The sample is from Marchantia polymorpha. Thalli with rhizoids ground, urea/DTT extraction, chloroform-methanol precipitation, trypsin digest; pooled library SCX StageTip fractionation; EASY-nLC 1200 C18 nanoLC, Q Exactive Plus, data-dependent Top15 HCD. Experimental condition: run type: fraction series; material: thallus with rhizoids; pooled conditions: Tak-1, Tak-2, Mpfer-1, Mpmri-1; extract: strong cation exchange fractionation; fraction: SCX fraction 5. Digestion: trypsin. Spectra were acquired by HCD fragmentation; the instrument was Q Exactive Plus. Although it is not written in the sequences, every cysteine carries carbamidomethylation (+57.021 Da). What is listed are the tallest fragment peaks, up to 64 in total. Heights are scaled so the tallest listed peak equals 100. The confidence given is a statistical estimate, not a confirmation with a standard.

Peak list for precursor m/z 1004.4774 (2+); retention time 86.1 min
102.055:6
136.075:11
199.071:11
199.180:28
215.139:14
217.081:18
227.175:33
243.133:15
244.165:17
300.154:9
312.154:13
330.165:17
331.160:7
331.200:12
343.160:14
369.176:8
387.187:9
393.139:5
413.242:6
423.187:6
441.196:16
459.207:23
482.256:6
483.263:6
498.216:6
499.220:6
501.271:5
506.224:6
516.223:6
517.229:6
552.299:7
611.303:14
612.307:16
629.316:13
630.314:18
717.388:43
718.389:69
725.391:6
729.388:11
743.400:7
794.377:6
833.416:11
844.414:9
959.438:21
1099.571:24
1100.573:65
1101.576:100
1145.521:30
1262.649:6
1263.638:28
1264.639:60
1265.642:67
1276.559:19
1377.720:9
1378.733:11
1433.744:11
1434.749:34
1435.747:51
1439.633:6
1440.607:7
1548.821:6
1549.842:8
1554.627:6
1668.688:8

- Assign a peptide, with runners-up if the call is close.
  LILNDYMWDDGNNLSPK (very high)

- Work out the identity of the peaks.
  244.165 is y2, 331.200 is y3, 729.388 is y7, 844.414 is y8, 959.438 is y9, 1145.521 is y10, 1276.559 is y11, 1439.633 is y12, 1668.688 is y14, 227.175 is b2, 552.299 is b5-17, 199.180 is a2, 136.075 is immonium Y

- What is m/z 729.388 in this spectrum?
  The signal at m/z 729.388 is annotated y7: the last 7 residues (GNNLSPK), charge 1+.

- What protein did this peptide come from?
  Proteasome subunit beta (AXG93_3457s1260, A0A176VZG3), residues 153 to 169 (other genes whose proteins hold it: 1).